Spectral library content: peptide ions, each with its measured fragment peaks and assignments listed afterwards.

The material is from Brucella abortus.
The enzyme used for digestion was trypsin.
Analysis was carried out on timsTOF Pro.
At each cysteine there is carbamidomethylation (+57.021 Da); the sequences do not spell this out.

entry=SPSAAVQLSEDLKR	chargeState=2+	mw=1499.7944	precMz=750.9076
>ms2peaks
pico 254.120 intens. 2
pico 272.126 intens. 1 = b3
pico 307.142 intens. 2
pico 317.146 intens. 1
pico 325.150 intens. 4 = b4-H2O
pico 343.149 intens. 2
pico 343.164 intens. 1 = b4
pico 344.174 intens. 2
pico 386.204 intens. 5 = a5
pico 396.191 intens. 2 = b5-H2O
pico 414.201 intens. 12 = b5
pico 425.159 intens. 1
pico 426.231 intens. 1
pico 442.231 intens. 1
pico 485.272 intens. 4 = a6
pico 492.211 intens. 1
pico 495.262 intens. 2 = b6-H2O
pico 495.773 intens. 2
pico 513.267 intens. 10 = b6
pico 514.260 intens. 2
pico 530.294 intens. 2
pico 531.305 intens. 2
pico 532.324 intens. 1
pico 544.312 intens. 1 = y9²⁺
pico 545.817 intens. 2
pico 553.904 intens. 1
pico 557.226 intens. 1
pico 615.338 intens. 3 = y11²⁺
pico 623.300 intens. 1
pico 623.795 intens. 2
pico 640.326 intens. 7
pico 641.314 intens. 2
pico 658.861 intens. 2 = y12²⁺
pico 708.890 intens. 2
pico 726.410 intens. 1 = a8
pico 729.332 intens. 1
pico 730.371 intens. 1 = y6-NH3
pico 747.400 intens. 13 = y6
pico 754.411 intens. 3 = b8
pico 843.448 intens. 2 = y7-NH3
pico 860.483 intens. 13 = y7
pico 928.512 intens. 1
pico 971.519 intens. 1 = y8-NH3
pico 988.513 intens. 1
pico 988.545 intens. 7 = y8
pico 988.575 intens. 3
pico 991.550 intens. 2
pico 1087.611 intens. 8 = y9
pico 1158.613 intens. 2
pico 1158.650 intens. 4 = y10
pico 1230.651 intens. 2
pico 1413.764 intens. 5 = y13
pico 1482.790 intens. 17
pico 1500.801 intens. 100 = p
Assignment confidence: 0.99